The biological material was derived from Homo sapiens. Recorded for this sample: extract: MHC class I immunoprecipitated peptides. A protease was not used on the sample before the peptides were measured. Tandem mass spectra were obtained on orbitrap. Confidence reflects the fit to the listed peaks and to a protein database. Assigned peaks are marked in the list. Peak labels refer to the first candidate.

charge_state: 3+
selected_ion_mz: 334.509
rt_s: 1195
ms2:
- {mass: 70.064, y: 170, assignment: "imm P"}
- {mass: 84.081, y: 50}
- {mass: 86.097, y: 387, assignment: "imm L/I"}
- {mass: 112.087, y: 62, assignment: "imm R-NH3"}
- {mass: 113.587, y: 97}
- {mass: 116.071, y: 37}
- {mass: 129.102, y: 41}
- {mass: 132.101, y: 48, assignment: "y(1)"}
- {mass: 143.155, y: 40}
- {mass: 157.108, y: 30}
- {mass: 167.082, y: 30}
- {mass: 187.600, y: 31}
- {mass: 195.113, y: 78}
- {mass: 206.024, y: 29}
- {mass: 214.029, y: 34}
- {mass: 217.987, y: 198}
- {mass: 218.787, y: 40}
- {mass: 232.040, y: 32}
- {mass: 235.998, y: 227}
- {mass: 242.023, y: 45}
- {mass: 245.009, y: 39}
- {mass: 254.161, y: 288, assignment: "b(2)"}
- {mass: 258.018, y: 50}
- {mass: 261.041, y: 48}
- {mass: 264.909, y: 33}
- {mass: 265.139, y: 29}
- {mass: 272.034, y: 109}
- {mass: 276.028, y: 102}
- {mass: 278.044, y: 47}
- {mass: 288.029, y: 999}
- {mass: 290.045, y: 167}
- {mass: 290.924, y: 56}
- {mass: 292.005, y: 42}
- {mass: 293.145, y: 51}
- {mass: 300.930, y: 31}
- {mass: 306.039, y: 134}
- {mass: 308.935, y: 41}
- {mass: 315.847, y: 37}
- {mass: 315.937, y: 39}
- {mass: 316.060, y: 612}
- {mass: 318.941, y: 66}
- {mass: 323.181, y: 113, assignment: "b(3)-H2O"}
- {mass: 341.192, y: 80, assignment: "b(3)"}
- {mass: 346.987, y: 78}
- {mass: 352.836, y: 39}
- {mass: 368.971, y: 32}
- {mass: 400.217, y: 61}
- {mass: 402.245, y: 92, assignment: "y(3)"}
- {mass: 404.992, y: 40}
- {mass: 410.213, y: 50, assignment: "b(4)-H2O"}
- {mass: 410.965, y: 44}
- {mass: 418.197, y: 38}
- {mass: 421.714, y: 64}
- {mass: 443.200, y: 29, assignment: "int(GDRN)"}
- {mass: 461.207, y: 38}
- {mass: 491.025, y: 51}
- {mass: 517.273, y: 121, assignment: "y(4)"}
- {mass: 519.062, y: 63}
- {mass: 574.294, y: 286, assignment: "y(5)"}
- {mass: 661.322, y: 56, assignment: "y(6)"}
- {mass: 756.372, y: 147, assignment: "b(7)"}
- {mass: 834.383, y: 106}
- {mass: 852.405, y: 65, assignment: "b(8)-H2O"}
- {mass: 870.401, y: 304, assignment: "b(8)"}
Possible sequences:
1) RPSSGDRNL 0.99
Modifications: none; Formula: C39H68N16O15; Monoisotopic mass: 1000.5050 Da; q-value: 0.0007; Protein's organism: Homo sapiens; Order not fixed by the main ion series: R1-P2